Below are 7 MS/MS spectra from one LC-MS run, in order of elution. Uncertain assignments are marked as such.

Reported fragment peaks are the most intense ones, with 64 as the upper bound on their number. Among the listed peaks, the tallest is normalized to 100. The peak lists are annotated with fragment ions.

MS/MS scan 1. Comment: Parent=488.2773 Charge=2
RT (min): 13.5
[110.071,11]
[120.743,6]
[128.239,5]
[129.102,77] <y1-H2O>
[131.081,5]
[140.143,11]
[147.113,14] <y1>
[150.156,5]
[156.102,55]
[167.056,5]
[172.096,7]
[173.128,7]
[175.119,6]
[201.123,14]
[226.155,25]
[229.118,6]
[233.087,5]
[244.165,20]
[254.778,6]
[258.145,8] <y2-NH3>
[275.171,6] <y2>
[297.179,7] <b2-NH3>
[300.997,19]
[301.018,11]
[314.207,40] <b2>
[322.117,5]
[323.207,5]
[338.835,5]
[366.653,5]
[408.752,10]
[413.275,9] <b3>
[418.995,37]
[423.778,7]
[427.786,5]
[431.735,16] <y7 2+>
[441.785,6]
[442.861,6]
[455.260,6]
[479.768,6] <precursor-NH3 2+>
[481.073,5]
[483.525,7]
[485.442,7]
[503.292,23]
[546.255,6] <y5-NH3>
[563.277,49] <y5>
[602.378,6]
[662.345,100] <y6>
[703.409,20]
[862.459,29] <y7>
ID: IK(+72.02)VSSNQK
Estimated probability: 75%
Close rivals: none of these (prob. 25%)

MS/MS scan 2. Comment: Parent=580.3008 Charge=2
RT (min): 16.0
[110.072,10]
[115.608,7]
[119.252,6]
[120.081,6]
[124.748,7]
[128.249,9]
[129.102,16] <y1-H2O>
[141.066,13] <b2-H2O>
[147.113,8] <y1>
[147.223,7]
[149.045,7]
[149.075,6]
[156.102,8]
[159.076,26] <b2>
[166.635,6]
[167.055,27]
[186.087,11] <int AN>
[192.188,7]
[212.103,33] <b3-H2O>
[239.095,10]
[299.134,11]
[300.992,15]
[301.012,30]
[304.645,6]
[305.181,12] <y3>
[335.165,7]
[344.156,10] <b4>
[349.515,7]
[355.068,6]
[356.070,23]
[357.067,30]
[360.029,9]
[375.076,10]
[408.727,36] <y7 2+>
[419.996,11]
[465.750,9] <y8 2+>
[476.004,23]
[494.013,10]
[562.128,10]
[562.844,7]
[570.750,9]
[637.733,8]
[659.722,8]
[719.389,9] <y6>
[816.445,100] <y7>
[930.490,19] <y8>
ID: ASANPDK(+72.02)VSAK
Estimated probability: 90%
Close rivals: none found
Modifications: lactylation on K7; Explained intensity: 45%; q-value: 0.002; Protein match: Apolipophorins (LOC113210405, A0A9C6UD72); Position in protein: 580-590; Order not shown by the fragments: A1-S2, D6-V8, S9-A10

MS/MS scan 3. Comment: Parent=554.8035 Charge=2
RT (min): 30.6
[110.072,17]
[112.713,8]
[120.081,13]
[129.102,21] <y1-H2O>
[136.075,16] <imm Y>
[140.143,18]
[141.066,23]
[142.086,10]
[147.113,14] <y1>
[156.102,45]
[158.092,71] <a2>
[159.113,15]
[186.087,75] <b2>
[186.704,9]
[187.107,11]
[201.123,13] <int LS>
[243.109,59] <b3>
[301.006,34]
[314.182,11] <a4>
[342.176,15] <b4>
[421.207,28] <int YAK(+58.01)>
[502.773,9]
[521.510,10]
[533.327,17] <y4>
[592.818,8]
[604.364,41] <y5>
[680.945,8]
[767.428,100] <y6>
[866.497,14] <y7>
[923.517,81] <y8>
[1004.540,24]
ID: NAGVYAK(+58.01)LSK
Estimated probability: 70%
Close rivals: none of these (prob. 30%)

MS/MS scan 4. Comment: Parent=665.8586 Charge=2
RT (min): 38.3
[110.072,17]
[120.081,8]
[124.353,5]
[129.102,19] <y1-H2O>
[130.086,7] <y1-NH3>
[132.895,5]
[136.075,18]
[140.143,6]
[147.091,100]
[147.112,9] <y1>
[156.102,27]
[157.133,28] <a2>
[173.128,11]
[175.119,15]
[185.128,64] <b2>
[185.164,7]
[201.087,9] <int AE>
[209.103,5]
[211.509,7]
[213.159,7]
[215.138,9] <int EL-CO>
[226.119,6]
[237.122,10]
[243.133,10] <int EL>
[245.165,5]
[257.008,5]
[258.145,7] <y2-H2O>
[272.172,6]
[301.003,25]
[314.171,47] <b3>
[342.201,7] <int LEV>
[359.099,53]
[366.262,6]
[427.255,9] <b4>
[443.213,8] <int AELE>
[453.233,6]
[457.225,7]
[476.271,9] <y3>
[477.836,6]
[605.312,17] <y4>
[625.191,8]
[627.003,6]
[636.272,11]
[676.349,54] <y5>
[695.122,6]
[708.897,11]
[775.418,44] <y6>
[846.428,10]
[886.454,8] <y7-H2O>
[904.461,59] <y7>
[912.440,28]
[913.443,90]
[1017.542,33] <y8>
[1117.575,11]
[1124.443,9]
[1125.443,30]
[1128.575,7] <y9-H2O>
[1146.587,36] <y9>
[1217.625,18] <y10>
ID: IAELEVAEK(+72.02)EK
Estimated probability: 90%
Close rivals: none found
Modifications: lactylation on K9; Explained intensity: 47%; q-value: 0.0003; Order not shown by the fragments: K9-E10

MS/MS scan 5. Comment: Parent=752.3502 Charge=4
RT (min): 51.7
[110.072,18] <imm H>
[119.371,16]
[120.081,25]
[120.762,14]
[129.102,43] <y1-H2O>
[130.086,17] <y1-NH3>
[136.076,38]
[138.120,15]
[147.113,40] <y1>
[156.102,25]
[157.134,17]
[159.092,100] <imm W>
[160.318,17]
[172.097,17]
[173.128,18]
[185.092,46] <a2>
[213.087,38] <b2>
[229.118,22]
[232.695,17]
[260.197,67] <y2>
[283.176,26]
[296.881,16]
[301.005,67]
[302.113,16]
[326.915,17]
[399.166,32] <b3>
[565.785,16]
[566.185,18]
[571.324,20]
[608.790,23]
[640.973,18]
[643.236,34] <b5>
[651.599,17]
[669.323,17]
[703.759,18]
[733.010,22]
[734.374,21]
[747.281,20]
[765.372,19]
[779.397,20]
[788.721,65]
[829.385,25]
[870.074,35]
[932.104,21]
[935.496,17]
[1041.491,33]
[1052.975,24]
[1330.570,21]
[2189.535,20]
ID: DPWDEPGK(+86.04)PNN(+0.98)VEVVDWDKDHADLK selected as M+1
Estimated probability: 20%
Close rivals: DPWDEPGK(+86.04)PN(+0.98)NVEVVDWDKDHADLK selected as M+1 (prob. 20%); none of these (prob. 60%)

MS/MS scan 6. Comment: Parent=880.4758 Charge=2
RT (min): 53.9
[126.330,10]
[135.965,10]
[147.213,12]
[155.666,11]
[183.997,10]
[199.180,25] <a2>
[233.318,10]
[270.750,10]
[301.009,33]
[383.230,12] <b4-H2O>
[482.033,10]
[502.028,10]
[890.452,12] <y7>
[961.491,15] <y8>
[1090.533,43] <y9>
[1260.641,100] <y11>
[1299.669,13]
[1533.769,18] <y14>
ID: ILSSVGIEADK(+72.02)DALTR
Estimated probability: 40%
Close rivals: none of these (prob. 60%)

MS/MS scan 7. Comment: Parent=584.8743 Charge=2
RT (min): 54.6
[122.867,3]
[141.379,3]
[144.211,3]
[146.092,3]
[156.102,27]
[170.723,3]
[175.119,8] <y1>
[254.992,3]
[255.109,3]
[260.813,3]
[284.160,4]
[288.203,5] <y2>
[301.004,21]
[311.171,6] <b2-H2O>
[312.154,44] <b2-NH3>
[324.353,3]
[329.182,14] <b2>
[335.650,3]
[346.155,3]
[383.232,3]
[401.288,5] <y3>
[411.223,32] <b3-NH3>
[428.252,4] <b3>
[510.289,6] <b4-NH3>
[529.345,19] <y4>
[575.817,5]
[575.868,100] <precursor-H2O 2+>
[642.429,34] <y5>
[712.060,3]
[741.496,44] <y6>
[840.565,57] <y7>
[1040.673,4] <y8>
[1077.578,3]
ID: QK(+72.02)VVLQLLR
Estimated probability: 90%
Close rivals: none found
Modifications: lactylation on K2; Explained intensity: 80%; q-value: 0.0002; Order not shown by the fragments: none

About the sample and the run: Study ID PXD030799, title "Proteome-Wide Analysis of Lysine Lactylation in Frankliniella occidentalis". Origin (species): Frankliniella sp. BIOUG14947-G11. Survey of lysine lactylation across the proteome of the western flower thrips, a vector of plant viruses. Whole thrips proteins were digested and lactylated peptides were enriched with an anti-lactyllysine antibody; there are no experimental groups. Sample details: material: whole insect; extract: anti-lactyllysine immunoaffinity enrichment. Enzymatic digestion was performed using trypsin. Fragmentation by HCD; spectra measured on Q Exactive HF.